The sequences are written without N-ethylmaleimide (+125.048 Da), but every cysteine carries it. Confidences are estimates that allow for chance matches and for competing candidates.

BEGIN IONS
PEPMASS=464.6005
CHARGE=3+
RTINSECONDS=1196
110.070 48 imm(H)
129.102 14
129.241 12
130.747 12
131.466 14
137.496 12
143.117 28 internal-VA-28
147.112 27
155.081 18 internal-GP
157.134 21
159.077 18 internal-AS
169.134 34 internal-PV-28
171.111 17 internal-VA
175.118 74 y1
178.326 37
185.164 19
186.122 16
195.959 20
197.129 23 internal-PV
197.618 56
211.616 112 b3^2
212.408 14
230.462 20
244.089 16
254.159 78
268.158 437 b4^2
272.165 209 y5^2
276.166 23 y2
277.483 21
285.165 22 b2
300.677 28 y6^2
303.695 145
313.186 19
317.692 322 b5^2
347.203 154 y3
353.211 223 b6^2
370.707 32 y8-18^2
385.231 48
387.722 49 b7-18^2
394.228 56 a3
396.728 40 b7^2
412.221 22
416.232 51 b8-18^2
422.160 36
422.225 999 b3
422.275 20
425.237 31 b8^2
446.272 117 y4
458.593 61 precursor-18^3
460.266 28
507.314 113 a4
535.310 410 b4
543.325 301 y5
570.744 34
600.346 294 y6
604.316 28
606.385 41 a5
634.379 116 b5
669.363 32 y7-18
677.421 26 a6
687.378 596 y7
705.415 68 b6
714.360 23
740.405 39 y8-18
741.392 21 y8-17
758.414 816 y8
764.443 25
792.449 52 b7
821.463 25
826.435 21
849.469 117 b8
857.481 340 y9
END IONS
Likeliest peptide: RQHIVASGPVATR, probability 0.99
Precursor error: +0.2 ppm
Explained intensity: 88%
Cleavages seen: 11 of 12
Protein match: non-specific serine/threonine protein kinase (FGENESH: predicted gene_9.87, A0A0K3CKC1)
Position in protein: 410-422
Observed mass: 1390.780 Da

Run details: The study covers Yarrowia lipolytica and Rhodotorula toruloides. Experimental condition: strain: IFO0880; material: cells; method: label-free data-dependent acquisition, Orbitrap Fusion Lumos. The protease used was trypsin. Fragmentation type: HCD.